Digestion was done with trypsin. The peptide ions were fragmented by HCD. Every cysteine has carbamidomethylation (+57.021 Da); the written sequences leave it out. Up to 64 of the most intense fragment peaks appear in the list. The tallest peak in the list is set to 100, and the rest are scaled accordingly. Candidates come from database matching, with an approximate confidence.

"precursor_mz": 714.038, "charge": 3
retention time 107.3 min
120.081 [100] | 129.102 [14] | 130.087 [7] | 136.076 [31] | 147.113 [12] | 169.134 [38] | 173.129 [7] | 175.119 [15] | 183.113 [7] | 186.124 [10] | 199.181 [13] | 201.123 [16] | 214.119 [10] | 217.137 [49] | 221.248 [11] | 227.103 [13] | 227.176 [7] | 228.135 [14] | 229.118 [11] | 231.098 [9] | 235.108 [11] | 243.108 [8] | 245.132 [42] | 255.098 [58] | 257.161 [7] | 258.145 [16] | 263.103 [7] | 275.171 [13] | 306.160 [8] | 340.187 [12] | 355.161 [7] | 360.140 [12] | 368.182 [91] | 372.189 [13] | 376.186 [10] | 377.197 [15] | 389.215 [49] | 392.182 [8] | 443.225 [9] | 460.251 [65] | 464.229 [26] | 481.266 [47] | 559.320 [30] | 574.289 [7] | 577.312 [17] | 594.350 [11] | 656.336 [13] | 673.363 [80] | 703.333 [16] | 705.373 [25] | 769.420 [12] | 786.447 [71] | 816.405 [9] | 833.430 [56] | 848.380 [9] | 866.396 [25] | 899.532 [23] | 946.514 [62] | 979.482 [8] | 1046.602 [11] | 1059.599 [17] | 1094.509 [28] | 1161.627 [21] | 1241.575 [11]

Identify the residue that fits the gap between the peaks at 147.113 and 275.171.
Gap 128.058: glutamine (Q), residue mass 128.059.

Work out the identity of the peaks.
y_1 +K = 147.113, y_2 +Q = 275.171, y_3 +N = 389.215, y_4 +A = 460.251, y_5 +V = 559.320, y_6 +N = 673.363, y_7 +L = 786.447, y_8 +L = 899.532, y_9 +F = 1046.602, y_10 +D = 1161.627, b_2 +LM = 245.132, b_5 +VTE = 574.289, b_6 +E = 703.333, b_7 +Y = 866.396, b_8 +I = 979.482, b_9 +D = 1094.509, b_10 +F = 1241.575, y_1-H2O = 129.102, y_1-NH3 = 130.087, y_2-H2O = 257.161, y_2-NH3 = 258.145, y_3-NH3 = 372.189, y_4-NH3 = 443.225, y_6-NH3 = 656.336, y_7-NH3 = 769.420, b_7-H2O = 848.380, a_2 = 217.137, int(VT-CO) = 173.129, int(VT-H2O) = 183.113, int(NV-CO) = 186.124, int(LL-CO) = 199.181, int(VT) = 201.123, int(NV) = 214.119, int(LL) = 227.176, int(LN) = 228.135, int(ID) = 229.118, int(TE) = 231.098, int(DF-CO) = 235.108, int(NQ) = 243.108, int(DF) = 263.103, int(TEE) = 360.140, int(IDF) = 376.186, int(YID) = 392.182, imm(F) = 120.081, imm(Y) = 136.076

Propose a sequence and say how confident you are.
LMVTEEYIDFLLNVANQK (high, 99%)

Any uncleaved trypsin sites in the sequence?
No missed cleavages.

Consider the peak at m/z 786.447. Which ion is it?
mz=786.447; ion=y_7; description=the last 7 residues (LNVANQK), charge 1+